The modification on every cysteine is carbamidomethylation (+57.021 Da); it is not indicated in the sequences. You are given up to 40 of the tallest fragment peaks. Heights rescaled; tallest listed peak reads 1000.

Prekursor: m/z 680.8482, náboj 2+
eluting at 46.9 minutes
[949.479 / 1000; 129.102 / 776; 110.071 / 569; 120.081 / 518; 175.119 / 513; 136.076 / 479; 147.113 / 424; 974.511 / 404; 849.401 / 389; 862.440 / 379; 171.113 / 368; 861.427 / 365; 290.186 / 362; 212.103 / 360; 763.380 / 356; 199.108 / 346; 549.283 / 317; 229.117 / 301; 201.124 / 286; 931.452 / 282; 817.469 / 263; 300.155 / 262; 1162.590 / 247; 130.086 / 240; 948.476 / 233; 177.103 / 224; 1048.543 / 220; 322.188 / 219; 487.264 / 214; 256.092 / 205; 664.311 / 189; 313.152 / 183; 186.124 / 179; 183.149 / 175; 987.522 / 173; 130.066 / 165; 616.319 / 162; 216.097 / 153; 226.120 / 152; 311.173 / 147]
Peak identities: [(175.12, "y1"), (322.19, "y2"), (849.40, "y6"), (948.48, "y7"), (229.12, "b2"), (300.16, "b3"), (931.45, "y7-17"), (201.12, "a2"), (110.07, "imm H"), (120.08, "imm F")]
Sequence: VEALVFQHDFR
Confidence in the match: high
Modified residues: none
Monoisotopic mass: 1359.6935 Da
Error: -8.6 ppm
Explained intensity: 28%
Cleavages seen: 6 of 10
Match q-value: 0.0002
From protein: Angiotensinogen (AGT, G1SDD6)
Measured neutral mass: 1359.682 Da

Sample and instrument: The biological material was derived from Oryctolagus cuniculus. Experimental condition: material: brain-derived extracellular vesicles. Proteolysis: trypsin. Spectra from Orbitrap Exploris 240.